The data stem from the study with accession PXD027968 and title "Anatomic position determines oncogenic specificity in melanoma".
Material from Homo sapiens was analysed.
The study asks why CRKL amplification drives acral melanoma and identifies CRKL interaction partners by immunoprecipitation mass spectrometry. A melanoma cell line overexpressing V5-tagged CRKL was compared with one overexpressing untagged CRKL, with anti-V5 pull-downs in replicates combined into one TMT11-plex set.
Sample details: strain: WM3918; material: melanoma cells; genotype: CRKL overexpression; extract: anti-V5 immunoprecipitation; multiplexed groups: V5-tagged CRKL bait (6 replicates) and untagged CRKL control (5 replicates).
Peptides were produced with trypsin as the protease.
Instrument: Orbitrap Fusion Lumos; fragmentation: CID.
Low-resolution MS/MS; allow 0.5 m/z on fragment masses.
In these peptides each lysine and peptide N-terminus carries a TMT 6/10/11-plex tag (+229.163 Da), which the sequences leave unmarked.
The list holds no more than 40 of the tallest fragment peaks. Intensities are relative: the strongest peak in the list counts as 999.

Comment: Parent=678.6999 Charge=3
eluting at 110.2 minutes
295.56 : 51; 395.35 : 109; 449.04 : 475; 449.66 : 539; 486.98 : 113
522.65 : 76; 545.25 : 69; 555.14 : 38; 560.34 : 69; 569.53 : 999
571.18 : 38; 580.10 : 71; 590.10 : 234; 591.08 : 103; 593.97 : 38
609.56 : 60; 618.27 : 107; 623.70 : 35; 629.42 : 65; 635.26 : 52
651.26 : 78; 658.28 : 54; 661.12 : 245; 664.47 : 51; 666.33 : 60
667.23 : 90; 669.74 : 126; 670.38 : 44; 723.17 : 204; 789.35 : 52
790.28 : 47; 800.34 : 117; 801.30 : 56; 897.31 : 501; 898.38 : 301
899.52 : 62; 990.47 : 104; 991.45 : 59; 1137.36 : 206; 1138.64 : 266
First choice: FDLLASNFPPLPGSSSR
Confidence in the match: high
Modifications: only the fixed ones | Molecular formula: C90[13C]4H145N22[15N]O27 | Calculated mass: 2033.0785 Da | Bonds covered: 6 of 16 | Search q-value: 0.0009 | Organism: Homo sapiens | Neutral mass: 2033.078 Da | Order not shown by the fragments: F1-A5, S6-N7, P12-R17
Fragment ions:
- 569.53: b8++
- 449.66: y9++
- 897.31: y9
- 898.38: y9 13C
- 590.10: y6
- 1137.36: b8
- 723.17: b11++
- 800.34: y8
- 395.35: b5++
- 618.27: b9++
- 990.47: b7
- 591.08: y6 13C
- 522.65: y10++
- 560.34: b8-H2O++
- 666.33: b10++
- 991.45: b7 13C
- 801.30: y8 13C
- 789.35: b5
- 295.56: y6++